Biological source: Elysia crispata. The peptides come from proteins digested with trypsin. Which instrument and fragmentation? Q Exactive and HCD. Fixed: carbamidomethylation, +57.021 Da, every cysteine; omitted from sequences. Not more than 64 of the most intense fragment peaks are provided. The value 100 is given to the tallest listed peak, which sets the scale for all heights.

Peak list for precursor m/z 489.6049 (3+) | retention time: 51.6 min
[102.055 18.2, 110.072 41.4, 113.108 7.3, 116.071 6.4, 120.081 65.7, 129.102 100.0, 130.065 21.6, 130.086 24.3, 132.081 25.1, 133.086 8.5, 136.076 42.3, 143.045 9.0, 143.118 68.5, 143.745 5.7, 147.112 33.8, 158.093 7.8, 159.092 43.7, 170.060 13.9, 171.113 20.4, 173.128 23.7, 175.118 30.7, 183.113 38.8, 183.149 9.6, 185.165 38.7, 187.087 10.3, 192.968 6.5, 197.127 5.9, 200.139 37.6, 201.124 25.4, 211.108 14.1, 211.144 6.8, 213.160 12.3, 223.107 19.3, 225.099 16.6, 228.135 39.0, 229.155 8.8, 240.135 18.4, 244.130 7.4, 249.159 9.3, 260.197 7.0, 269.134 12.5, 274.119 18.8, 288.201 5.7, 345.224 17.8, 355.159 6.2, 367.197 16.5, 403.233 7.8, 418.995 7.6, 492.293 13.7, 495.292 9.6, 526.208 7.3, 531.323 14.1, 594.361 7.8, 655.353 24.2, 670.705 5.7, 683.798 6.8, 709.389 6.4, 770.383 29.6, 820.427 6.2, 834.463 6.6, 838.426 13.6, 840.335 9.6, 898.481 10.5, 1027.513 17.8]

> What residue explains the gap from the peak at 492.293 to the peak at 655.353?
A residue mass of 163.063, that of tyrosine (Y), matches the observed gap of 163.060.

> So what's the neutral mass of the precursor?
1465.793 Da, where the mass equals 3 times (m/z − 1.00728).

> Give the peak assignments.
175.118 is y1 +R, 288.201 is y2 +L, 345.224 is y3 +G, 492.293 is y4 +F, 655.353 is y5 +Y, 770.383 is y6 +D, 898.481 is y7 +K, 1027.513 is y8 +E, 228.135 is b2 +LN, 158.093 is y1-NH3, 211.108 is b2-NH3, 200.139 is a2, 102.055 is immonium E, 120.081 is immonium F, 136.076 is immonium Y

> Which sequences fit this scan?
1. LNLVEKDYFGLR (prob. 99%)

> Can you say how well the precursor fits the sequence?
0.0 ppm, based on a calculated m/z of 489.6049.

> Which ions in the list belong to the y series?
y1, y2, y3, y4, y5, y6, y7 and y8.

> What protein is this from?
FERM domain-containing protein (RRG08_039814, A0AAE1ASC3), residues 50 to 61.

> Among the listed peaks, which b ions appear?
b2.